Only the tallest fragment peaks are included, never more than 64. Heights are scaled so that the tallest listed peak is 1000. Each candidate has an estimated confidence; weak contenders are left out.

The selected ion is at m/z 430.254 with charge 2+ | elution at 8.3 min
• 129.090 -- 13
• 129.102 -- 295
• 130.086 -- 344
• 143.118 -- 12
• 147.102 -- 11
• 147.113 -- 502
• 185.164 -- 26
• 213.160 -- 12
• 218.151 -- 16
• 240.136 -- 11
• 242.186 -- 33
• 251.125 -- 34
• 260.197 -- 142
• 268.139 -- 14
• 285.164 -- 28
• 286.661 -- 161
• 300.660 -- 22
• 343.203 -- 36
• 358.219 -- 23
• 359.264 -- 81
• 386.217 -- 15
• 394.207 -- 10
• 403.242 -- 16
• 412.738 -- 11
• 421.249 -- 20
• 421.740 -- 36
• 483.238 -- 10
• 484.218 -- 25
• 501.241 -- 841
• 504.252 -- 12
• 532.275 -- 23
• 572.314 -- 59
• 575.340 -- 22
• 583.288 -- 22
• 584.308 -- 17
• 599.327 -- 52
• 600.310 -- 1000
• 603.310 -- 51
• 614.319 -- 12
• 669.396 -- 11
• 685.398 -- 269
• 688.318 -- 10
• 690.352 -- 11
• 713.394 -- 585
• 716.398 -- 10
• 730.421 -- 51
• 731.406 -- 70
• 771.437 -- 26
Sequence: AGRTDVLK
Certainty: secure, 99%
Also possible: -
Modifications: none
Formula: C36H66N12O12
Theoretical neutral mass: 858.4923 Da
Share of listed intensity explained: 88%
Backbone bonds with an ion: 5 of 7
Protein: Polyribonucleotide nucleotidyltransferase (pnp, B2UNA9)
Position in protein: 535-542
Taxon: Akkermansia muciniphila
Order taken from the database: A1-R3
Fragment ions:
b6	600.310
b5	501.241
b7	713.394
y1	147.113
y1-NH3	130.086
y1-H2O	129.102
a7	685.398
y2	260.197
y3	359.264
a6	572.314
precursor-NH3 2+	421.740
b5 2+	251.125
y2-H2O	242.186
b3	285.164
y7-NH3	771.437
int(VL-CO)	185.164
b5-NH3	484.218
a4	358.219
y5	575.340
b6 2+	300.660
b6-NH3	583.288
precursor-H2O 2+	421.249
b4	386.217
b3-NH3	268.139
int(VL)	213.160

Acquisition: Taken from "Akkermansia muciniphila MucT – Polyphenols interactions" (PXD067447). Sample origin: Akkermansia muciniphila ATCC BAA-835. Conditions of this sample: strain: MucT (ATCC BAA-835); material: cells; medium: basal medium; treatment: vehicle control; time: 12 h. Protein cleavage by trypsin. MS/MS on Orbitrap Exploris 480, fragmentation by HCD.